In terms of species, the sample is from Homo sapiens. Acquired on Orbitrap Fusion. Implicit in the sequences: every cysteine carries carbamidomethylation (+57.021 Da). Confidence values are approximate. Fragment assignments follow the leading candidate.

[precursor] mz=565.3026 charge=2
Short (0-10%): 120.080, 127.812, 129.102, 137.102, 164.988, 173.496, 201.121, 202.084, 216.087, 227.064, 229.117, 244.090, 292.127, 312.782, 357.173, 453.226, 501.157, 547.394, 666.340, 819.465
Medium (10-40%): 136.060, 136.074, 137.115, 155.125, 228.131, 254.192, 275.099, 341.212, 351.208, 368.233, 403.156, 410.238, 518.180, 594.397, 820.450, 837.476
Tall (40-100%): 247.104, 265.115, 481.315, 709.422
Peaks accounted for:
155.125	y1 +K[Label:13C(6)15N(2)]
254.192	y2 +V
368.233	y3 +N
481.315	y4 +L
594.397	y5 +L
709.422	y6 +D
837.476	y7 +Q
137.115	y1-H2O
351.208	y3-NH3
819.465	y7-H2O
820.450	y7-NH3
410.238	y7-H2O^2
275.099	b2-H2O
403.156	b3-H2O
518.180	b4-H2O
265.115	a2
201.121	internal DL-CO
228.131	internal LN
229.117	internal DL
244.090	internal QD
292.127	internal YQ
341.212	internal LLN
357.173	internal QDL
136.074	imm Y
ID: EYQDLLNVK[Label:13C(6)15N(2)]
Probability: 0.99
Modified residues: a heavy SILAC label on K9
Molecular formula: C44[13C]6H80N10[15N]2O17
Calculated mass: 1128.5906 Da
Matched intensity: 75%
Order not fixed by the main ion series: E1-Y2